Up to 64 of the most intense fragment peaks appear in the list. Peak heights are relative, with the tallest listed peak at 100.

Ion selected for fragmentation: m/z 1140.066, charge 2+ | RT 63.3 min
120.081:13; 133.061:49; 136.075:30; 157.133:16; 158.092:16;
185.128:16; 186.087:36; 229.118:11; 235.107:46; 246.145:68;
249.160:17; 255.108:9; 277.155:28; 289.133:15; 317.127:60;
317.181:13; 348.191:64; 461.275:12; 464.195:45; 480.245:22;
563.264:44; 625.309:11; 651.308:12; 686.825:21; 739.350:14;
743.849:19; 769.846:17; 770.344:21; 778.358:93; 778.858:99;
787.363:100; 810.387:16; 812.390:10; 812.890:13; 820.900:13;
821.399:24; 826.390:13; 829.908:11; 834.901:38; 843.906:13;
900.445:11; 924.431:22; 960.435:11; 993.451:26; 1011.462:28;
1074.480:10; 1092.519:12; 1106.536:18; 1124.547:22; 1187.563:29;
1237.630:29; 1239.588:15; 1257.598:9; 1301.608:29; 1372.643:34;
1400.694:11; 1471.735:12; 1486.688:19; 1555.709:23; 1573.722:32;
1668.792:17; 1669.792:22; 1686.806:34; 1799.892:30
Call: NAMFVPHYNLNANSIIYALN
Reliability: 99%
Other possibilities: nothing close
Mods: none
Backbone bonds with an ion: 16 of 19
Neutral mass: 2278.117 Da
Cleavage: one end was not made by the enzyme
Stretches of unproven order: N1-A2, P6-Y8
Peaks accounted for:
| m/z | ion |
|---|---|
| 133.061 | y1 |
| 246.145 | y2 |
| 317.181 | y3 |
| 480.245 | y4 |
| 186.087 | b2 |
| 317.127 | b3 |
| 464.195 | b4 |
| 563.264 | b5 |
| 960.435 | b8 |
| 1074.480 | b9 |
| 1187.563 | b10 |
| 1301.608 | b11 |
| 651.308 | b11²⁺ |
| 1372.643 | b12 |
| 686.825 | b12²⁺ |
| 1486.688 | b13 |
| 743.849 | b13²⁺ |
| 1573.722 | b14 |
| 787.363 | b14²⁺ |
| 1686.806 | b15 |
| 843.906 | b15²⁺ |
| 1799.892 | b16 |
| 900.445 | b16²⁺ |
| 229.118 | y2-NH3 |
| 1555.709 | b14-H2O |
| 778.358 | b14-H2O²⁺ |
| 1668.792 | b15-H2O |
| 834.901 | b15-H2O²⁺ |
| 158.092 | a2 |
| 289.133 | a3 |
| 157.133 | internal AL-CO |
| 185.128 | internal AL |
| 235.107 | internal YA |
| 249.160 | internal IY-CO |
| 277.155 | internal IY |
| 348.191 | internal IYA |
| 461.275 | internal IIYA |
| 625.309 | internal PHYNL |
| 739.350 | internal PHYNLN |
| 120.081 | imm F |
| 136.075 | imm Y |
| 778.858 | b14-H2O²⁺ isotope |
| 1669.792 | b15-H2O isotope |

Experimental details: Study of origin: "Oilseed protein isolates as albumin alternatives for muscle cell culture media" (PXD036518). Recorded for this sample: organism: Glycine max; material: soybean protein isolate; extract: alkaline extraction, acid precipitation, soluble at pH 7.2, ultrafiltration 3 kDa. Digestion enzyme: trypsin. Note that the data were acquired on Orbitrap Exploris 480 with HCD fragmentation.